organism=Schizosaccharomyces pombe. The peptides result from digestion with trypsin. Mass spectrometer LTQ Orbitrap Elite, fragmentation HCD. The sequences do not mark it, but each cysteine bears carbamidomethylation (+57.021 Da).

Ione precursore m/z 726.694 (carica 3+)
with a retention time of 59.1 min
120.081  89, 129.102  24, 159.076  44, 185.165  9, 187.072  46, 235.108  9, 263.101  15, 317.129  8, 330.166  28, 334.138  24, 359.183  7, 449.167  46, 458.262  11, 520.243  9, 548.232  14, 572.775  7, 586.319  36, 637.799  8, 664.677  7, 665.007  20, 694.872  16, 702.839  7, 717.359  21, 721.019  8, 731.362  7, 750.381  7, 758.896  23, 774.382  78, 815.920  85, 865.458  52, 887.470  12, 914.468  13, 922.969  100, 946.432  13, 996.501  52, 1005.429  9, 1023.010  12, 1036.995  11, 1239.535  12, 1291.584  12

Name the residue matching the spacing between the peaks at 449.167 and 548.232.
Subtraction gives 99.065, which matches the residue mass of valine (V) (99.068).

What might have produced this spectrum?
1. DAFDVNQRPTFLGMGAKPVD, 99%

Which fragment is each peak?
immonium F = 120.081; a2 = 159.076; b2 = 187.072; int. FD-28 = 235.108; int. FD = 263.101; int. GMGA = 317.129; y3 = 330.166; b3 = 334.138; y7^2+ = 359.183; b4 = 449.167; y4 = 458.262; a5 = 520.243; b5 = 548.232; b10^2+ = 572.775; y6 = 586.319; b11-17^2+ = 637.799; y13^2+ = 694.872; b12^2+ = 702.839; y7 = 717.359; precursor-17^3+ = 721.019; b13^2+ = 731.362; y14-17^2+ = 750.381; y14^2+ = 758.896; y8 = 774.382; y15^2+ = 815.920; y16^2+ = 865.458; y9 = 887.470; y17-17^2+ = 914.468; y17^2+ = 922.969; b8 = 946.432; y18^2+ = 996.501; b19^2+ = 1023.010; b11 = 1291.584